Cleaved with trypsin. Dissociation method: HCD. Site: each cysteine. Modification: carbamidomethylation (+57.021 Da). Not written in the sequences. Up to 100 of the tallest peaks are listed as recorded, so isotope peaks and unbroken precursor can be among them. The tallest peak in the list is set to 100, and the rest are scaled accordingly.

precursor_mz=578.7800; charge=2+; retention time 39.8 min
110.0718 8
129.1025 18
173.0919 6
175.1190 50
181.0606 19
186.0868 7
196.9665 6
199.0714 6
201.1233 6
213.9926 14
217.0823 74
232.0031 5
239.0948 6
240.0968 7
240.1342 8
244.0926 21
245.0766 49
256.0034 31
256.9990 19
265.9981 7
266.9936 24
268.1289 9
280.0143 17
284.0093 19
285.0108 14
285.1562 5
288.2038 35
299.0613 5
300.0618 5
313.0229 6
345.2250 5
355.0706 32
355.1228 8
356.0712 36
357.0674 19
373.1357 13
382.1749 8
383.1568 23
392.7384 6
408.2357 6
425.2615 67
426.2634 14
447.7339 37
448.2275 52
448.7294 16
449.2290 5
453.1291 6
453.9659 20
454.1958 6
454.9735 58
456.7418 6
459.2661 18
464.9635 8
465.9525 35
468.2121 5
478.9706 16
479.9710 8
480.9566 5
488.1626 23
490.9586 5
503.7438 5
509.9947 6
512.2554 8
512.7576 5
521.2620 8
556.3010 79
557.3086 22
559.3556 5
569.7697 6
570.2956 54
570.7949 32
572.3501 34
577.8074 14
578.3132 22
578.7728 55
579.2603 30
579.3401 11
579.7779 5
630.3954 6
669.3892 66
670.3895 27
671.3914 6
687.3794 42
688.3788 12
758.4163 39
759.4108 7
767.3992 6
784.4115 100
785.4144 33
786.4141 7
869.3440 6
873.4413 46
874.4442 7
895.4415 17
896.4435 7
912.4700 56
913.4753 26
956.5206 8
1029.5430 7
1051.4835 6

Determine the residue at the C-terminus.
R (arginine).

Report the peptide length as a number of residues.
9 residues long.

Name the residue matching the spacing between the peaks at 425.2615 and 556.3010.
Delta = 131.0395; match: methionine (M) (residue mass 131.0405).

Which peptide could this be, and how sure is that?
DEQDLMHIR
Certainty: 90%

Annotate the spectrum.
y(1) at 175.12, y(2) at 288.20, y(3) at 425.26, y(4) at 556.30, y(5) at 669.39, y(6) at 784.41, y(7) at 912.47, y(7)²⁺ at 456.74, y(8)²⁺ at 521.26, b(2) at 245.08, b(3) at 373.14, b(4) at 488.16, b(7) at 869.34, y(3)-NH3 at 408.24, y(7)-NH3 at 895.44, y(7)-H2O²⁺ at 447.73, y(7)-NH3²⁺ at 448.23, y(8)-H2O²⁺ at 512.26, b(3)-H2O at 355.12, a(2) at 217.08, prec-H2O²⁺ at 569.77, prec²⁺ at 578.77, int(QD) at 244.09, immonium H at 110.07, y(3)+i at 426.26, y(7)-NH3²⁺+i at 448.73, y(7)-NH3²⁺+2i at 449.23, y(8)-H2O²⁺+i at 512.76, y(4)+i at 557.31, y(5)+i at 670.39, y(5)+2i at 671.39, y(6)+i at 785.41, y(6)+2i at 786.41, y(7)-NH3+i at 896.44, y(7)+i at 913.48

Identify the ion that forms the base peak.
What appears at m/z 784.4115 is y(6), namely the last 6 residues (DLMHIR), charge 1+.

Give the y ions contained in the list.
y1, y2, y3, y4, y5, y6, y7 and y8.